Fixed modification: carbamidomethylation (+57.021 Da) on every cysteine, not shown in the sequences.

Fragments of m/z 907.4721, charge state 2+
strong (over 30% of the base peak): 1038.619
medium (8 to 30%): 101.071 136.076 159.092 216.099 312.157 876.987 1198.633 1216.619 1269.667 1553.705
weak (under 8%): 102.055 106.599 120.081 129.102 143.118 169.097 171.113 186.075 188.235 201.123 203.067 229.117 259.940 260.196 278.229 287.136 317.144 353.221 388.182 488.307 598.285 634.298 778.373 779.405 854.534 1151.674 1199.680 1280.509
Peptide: EVTSQACPSPVAVEVLK
Assignment confidence: strong
Molecular formula: C78H132N20O27S; Matched intensity: 53%; Backbone bonds with an ion: 5 of 16; Order not fixed by the main ion series: E1-V2, T3-C7, P8-S9, P10-V13, E14-V15, L16-K17
Ion assignments:
260.196: y2+
488.307: y4+
854.534: y8+
1038.619: y10+
229.117: b2+
129.102: y1-H2O+
312.157: b3-H2O+
598.285: b6-H2O+
102.055: a1+
201.123: a2+
143.118: VA-CO internal
171.113: VA internal
216.099: SQ internal
287.136: SQA internal
317.144: TSQ internal
388.182: TSQA internal
101.071: imm Q

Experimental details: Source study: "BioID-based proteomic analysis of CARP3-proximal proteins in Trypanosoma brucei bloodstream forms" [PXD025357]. The sample was prepared from Trypanosoma brucei. Sample details: material: cells; time: bloodstream form. The digestion used trypsin. Tandem mass spectra were obtained on Q Exactive. Peaks come from MaxQuant's processed lists, in which most multiply charged fragments are given as 1+.